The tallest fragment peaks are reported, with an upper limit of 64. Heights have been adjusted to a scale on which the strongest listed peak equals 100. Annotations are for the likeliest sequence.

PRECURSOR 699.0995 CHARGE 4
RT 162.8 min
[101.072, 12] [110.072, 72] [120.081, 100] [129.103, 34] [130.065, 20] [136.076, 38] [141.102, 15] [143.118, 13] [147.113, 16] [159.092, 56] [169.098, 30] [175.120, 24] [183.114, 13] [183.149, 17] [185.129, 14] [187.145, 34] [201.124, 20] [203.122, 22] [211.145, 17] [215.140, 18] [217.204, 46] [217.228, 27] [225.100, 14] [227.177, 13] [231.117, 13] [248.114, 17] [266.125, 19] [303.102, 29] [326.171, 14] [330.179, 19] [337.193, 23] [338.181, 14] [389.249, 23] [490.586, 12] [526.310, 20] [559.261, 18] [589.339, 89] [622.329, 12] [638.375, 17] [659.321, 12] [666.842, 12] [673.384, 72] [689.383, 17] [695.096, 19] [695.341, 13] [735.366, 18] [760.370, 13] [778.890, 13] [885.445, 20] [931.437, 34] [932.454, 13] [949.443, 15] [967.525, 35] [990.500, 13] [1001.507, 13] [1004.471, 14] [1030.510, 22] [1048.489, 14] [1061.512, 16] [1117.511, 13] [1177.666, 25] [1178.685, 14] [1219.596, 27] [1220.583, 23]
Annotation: y(1) 175.120, y(3) 389.249, y(4) 526.310, y(5) 673.384, y(5) 2+ 337.193, y(9) 1061.512, y(11) 1219.596, y(12) 2+ 666.842, y(13) 3+ 490.586, y(14) 2+ 778.890, y(18) 2+ 1001.507, b(3) 266.125, b(8) 735.366, b(21) 2+ 1004.471, b(3)-H2O 248.114, b(13)-NH3 1220.583, a(2) 101.072, imm. H 110.072, imm. F 120.081
Peptide: GAHNGQGLGNAFLSHISACDGIFHLTR (99%)
Molecular formula: C121H185N39O36S; Precursor mass error: +4.4 ppm; Explained intensity: 35%; Bond coverage: 13 of 26; From protein: Obg-like ATPase 1 (OLA1, Q9NTK5); Position in protein: 99-125; Order not fixed by the main ion series: G1-H3, N4-L8, N10-L13, S17-A18, C19-G21, L25-T26

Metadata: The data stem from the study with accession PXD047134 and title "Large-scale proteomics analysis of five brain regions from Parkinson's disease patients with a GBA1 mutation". The sample analysed here came from Homo sapiens. The digestion used trypsin. Instrument: Q Exactive HF; fragmentation: HCD.